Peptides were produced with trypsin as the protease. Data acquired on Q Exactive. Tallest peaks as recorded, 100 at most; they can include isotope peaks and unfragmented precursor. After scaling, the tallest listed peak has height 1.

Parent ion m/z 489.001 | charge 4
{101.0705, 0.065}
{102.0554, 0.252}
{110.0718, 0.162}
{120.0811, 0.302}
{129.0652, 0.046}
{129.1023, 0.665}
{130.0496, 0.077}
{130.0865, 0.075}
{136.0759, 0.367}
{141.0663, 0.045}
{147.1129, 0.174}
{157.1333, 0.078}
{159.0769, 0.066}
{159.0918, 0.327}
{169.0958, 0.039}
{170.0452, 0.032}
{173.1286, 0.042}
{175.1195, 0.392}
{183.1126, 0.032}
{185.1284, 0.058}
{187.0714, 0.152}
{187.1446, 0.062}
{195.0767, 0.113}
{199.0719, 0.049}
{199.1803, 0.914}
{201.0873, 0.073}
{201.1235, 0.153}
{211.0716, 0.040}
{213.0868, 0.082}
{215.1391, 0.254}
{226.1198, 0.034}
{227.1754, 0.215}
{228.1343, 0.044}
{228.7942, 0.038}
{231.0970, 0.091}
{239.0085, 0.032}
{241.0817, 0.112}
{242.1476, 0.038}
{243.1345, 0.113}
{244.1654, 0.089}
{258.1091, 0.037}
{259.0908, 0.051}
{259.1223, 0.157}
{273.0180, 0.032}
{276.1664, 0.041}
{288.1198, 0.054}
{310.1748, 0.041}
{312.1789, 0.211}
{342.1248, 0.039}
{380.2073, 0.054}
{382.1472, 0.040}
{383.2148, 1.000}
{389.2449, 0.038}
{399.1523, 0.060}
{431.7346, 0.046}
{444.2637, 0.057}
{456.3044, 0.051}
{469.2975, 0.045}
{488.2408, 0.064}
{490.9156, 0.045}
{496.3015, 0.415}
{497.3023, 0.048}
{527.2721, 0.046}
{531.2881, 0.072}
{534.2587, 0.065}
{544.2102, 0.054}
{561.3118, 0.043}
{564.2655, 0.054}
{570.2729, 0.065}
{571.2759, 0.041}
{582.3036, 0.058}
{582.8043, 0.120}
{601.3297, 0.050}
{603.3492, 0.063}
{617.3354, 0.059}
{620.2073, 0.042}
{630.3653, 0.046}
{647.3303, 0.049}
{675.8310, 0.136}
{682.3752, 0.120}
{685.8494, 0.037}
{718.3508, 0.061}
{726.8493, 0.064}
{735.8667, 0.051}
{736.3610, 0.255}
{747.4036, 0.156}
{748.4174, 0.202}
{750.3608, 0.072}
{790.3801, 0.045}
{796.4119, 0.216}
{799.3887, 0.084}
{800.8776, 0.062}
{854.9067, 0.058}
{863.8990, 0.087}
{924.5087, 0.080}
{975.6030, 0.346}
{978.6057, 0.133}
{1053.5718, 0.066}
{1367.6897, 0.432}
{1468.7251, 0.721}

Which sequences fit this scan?
LLEETGEQEKNWLAHR
Probability: 99%

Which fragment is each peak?
383.2148	y3
199.1803	a2
1468.7251	y12
1367.6897	y11
496.3015	y4
175.1195	y1
159.0918	W immonium
215.1391	internal LE-28
102.0554	E immonium
796.4119	y6
227.1754	b2
312.1789	y2
110.0718	H immonium
187.0714	internal GE
675.8310	y11-17^2+
682.3752	y5
582.8043	y9-17^2+
243.1345	internal LE
241.0817	internal EE-18
231.0970	internal ET
863.8990	y14^2+
799.3887	y13^2+
213.0868	internal ET-18
924.5087	y7
157.1333	internal LA-28
159.0769	internal TG
1053.5718	y8
101.0705	Q immonium
570.2729	b10-18^2+
185.1284	internal LA
854.9067	y14-18^2+
582.3036	y9-18^2+
288.1198	internal ETG
259.0908	internal EE
647.3303	y10-17^2+
497.3023	y4 M+1
141.0663	internal TG-18
790.3801	y13-18^2+
228.1343	y5^3+
258.1091	internal EQ